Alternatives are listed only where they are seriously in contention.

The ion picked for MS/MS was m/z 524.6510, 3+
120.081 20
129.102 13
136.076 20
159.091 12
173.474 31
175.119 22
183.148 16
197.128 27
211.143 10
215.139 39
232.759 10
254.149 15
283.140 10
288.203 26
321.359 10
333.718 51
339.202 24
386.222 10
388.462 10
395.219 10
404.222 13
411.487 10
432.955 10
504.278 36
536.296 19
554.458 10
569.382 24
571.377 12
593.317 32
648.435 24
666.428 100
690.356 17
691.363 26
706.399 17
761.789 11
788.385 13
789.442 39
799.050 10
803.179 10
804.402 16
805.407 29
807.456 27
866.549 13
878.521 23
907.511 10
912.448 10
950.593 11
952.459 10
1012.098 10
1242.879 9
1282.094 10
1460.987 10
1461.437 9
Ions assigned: 175.119 (y1 +R), 288.203 (y2 +L), 569.382 (y5 +PAL), 666.428 (y6 +P), 333.718 (y6^2), 866.549 (y8 +TV), 536.296 (b6), 593.317 (b7 +G), 706.399 (b8 +L), 807.456 (b9 +T), 404.222 (b9^2), 789.442 (b9-H2O), 395.219 (b9-H2O^2), 283.140 (internal PGAG)
Sequence: RGPPGAGLTVPPALLR
How sure: confident, 99%
Modifications: none | Calculated mass: 1570.9307 Da | Precursor mass error: +0.3 ppm | Protein: SH3 and multiple ankyrin repeat domains protein 1 (Shank1, D3YZU1) | Stretches of unproven order: R1-A6, P12-L14

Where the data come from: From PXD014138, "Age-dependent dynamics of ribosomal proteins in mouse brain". Source organism: Mus musculus. Sample conditions: strain: CD-1 IGS. Enzymatic digestion was performed using trypsin. Mass spectrometer: Orbitrap Fusion.